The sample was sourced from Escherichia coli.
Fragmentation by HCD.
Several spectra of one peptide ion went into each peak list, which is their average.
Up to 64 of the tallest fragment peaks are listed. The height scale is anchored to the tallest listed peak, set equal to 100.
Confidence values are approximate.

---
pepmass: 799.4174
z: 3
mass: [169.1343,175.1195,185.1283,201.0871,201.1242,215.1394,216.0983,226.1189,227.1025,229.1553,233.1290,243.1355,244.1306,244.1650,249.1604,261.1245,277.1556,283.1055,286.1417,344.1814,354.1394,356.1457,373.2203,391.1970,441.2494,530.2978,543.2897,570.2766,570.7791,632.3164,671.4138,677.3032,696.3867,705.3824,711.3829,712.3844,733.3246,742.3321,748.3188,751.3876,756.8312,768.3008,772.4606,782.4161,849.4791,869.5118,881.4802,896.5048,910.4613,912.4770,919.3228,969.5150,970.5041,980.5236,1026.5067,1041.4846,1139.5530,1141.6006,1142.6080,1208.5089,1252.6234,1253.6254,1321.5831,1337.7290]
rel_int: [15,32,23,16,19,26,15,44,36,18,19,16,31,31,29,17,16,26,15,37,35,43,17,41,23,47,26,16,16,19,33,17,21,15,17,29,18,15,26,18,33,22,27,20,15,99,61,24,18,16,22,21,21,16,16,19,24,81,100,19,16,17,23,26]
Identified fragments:
869.51 → y8
671.41 → y6
772.46 → y7
215.14 → y4-NH3++
1337.73 → y12
1139.55 → b11-NH3
1041.48 → b10-H2O
910.46 → b9-H2O
Matches:
1. QTIQELGGTMPEELPTPQVSIK: 60%